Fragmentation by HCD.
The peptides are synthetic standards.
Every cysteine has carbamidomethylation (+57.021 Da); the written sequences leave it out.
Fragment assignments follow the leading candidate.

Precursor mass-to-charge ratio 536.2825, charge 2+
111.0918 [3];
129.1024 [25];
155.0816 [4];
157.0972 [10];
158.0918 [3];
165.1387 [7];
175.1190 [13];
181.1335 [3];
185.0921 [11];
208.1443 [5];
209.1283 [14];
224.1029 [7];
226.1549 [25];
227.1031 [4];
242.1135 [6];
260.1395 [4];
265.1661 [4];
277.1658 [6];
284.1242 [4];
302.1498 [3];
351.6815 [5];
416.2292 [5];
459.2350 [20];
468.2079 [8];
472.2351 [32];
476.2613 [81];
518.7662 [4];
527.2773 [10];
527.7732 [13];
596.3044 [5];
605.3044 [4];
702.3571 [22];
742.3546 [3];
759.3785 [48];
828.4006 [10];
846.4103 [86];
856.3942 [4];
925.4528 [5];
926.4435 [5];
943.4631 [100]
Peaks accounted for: y1 +R 175.12, y4 +PGF 476.26, y5 +E 605.30, y6 +P 702.36, y6 2+ 351.68, y7 +G 759.38, y8 +S 846.41, y9 +P 943.46, y9 2+ 472.24, b2 +KP 226.15, b6 596.30, y1-NH3 158.09, y4-NH3 459.24, y7-NH3 742.35, y8-H2O 828.40, y9-H2O 925.45, y9-NH3 926.44, b2-H2O 208.14, b2-NH3 209.13, prec-H2O 2+ 527.28, prec-NH3 2+ 527.77, internal-GP 155.08, internal-PS-CO 157.10, internal-PS 185.09, internal-PSG-H2O 224.10, internal-PE 227.10, internal-PSG 242.11, internal-GPE 284.12, internal-PGF 302.15, internal-PSGPE 468.21
Ranking: {"KPSGPEPGFR": "high, 99%"}
PTMs: none | Molecular formula: C48H74N14O14 | Precursor error: -0.4 ppm | Share of listed intensity explained: 90% | Backbone bonds with an ion: 7 of 9 | Precursor neutral mass: 1070.550 Da